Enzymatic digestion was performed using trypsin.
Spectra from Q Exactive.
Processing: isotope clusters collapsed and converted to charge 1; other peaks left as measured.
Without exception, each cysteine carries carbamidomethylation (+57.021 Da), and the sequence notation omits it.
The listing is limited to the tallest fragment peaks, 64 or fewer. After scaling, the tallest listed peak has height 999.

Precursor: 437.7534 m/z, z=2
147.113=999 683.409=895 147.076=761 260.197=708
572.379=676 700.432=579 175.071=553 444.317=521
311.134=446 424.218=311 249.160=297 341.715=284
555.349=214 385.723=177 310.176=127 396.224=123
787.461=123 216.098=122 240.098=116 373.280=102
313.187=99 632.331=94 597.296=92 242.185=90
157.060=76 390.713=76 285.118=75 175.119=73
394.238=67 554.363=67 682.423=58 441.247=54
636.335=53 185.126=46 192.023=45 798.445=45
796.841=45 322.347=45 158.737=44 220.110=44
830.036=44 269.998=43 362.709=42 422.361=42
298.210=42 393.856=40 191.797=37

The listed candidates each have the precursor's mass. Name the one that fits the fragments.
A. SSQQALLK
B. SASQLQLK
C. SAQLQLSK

(A)
Matching b and y ions: 9 for A, 4 for B and 3 for C.

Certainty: almost certain, 99%
Fragment matches:
147.113: y1
683.409: y6-NH3
147.076: a2
260.197: y2
572.379: y5
700.432: y6
175.071: b2
444.317: y4
555.349: y5-NH3
385.723: y7-NH3++
787.461: y7
216.098: int SQ
373.280: y3
313.187: int QAL
597.296: b6-H2O
242.185: y2-H2O
157.060: b2-H2O
285.118: b3-H2O
394.238: y7++
441.247: int QQAL
185.126: int AL
298.210: int ALL